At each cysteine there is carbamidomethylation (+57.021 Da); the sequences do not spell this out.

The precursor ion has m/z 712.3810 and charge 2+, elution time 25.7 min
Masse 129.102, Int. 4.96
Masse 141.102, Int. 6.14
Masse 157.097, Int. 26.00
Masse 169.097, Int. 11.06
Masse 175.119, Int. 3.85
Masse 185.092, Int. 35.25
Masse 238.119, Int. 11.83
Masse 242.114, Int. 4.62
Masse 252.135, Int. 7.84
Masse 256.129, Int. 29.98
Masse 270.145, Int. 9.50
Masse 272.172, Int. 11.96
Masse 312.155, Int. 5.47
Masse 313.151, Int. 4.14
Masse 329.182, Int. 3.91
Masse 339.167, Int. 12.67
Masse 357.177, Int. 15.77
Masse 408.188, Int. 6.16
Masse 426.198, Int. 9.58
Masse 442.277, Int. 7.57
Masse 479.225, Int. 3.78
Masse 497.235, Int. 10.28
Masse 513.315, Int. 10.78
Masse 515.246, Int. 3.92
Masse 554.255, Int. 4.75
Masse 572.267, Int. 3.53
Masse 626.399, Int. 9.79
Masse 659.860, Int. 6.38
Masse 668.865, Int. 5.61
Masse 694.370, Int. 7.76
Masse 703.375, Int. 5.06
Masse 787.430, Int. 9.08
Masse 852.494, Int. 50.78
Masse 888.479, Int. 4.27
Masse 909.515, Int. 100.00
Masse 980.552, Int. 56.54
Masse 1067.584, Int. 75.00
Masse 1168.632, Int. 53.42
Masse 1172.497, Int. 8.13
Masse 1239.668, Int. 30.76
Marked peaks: 141.102 [int. PA-28], 157.097 [a2], 169.097 [int. PA], 175.119 [y1], 185.092 [b2], 238.119 [b3-18], 252.135 [int. PAT-18], 256.129 [b3], 270.145 [int. PAT], 272.172 [y2], 313.151 [int. SAGP], 329.182 [a4], 339.167 [b4-18], 357.177 [b4], 426.198 [b5-18], 442.277 [y4], 497.235 [b6-18], 513.315 [y5], 515.246 [b6], 554.255 [b7-18], 572.267 [b7], 626.399 [y6], 659.860 [y14-18^2], 668.865 [y14^2], 703.375 [prec-18^2], 852.494 [y8], 909.515 [y9], 980.552 [y10], 1067.584 [y11], 1168.632 [y12], 1239.668 [y13]
Peptide call: SPATSAGPELAGLPR
Chance of being right: 99%
Modified residues: none
Monoisotopic mass: 1422.7467 Da
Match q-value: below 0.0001
Measured neutral mass: 1422.747 Da
Residues whose order the peaks leave open: P8-E9, G12-L13

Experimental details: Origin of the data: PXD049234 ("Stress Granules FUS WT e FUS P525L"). The sample material stems from Homo sapiens. Sample details: material: stress granule immunoprecipitate; genotype: FUS wild type; treatment: anti-GFP pull-down (GFP-G3BP1); stress: sodium arsenite 0.5 mM. Proteins were cut into peptides with trypsin. Note that the data were acquired on Orbitrap Exploris 480 with HCD fragmentation.